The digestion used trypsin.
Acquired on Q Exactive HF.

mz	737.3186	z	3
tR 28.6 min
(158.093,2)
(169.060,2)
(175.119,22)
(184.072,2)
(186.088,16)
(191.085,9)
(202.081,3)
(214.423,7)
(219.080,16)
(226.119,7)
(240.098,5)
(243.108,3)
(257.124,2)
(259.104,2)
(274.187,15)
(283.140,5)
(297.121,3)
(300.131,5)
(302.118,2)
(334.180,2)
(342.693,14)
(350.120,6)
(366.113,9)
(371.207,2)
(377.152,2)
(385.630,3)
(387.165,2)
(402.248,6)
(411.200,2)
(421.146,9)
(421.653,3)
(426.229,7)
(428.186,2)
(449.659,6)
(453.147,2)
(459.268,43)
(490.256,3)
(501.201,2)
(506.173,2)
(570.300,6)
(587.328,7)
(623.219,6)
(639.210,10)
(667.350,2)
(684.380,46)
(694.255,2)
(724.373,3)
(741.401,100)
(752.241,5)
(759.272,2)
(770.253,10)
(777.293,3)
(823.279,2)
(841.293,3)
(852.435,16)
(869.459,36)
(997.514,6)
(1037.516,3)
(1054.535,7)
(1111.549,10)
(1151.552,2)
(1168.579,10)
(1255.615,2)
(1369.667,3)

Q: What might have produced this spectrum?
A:
1) M(+15.99)AM(+15.99)SADMAGGSGGGQQGPQGQVR [0.95]

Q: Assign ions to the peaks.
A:
mz,ion
158.093,y1-NH3
175.119,y1
184.072,internal-GGS-H2O
186.088,internal-GQ
191.085,a2
202.081,internal-GGS
219.080,b2
226.119,internal-PQ
243.108,internal-GGQ
257.124,internal-QQ
259.104,internal-GGSG
274.187,y2
283.140,internal-QGP
300.131,internal-GGGQ
302.118,b3-CH4SO
334.180,y6-NH3++
342.693,y6++
366.113,b3
371.207,y7++
402.248,y3
411.200,internal-QQGP
453.147,b4
459.268,y4
506.173,b5-H2O
570.300,y5-NH3
587.328,y5
639.210,b6
667.350,y6-NH3
684.380,y6
724.373,y7-NH3
741.401,y7
752.241,b7-H2O
770.253,b7
777.293,b8-CH4SO
823.279,b8-H2O
841.293,b8
852.435,y8-NH3
869.459,y8
997.514,y9
1037.516,y10-NH3
1054.535,y10
1111.549,y11
1151.552,y12-NH3
1168.579,y12
1255.615,y13
1369.667,y15

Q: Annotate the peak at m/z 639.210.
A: Peak at m/z 639.210, assigned b6: the first 6 residues (MAMSAD), charge 1+.

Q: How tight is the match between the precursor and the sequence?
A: The expected m/z is 737.3176, making the error +1.3 ppm.

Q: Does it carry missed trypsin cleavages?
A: No missed cleavages.

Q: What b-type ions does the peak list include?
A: b2, b3, b4, b6, b7 and b8.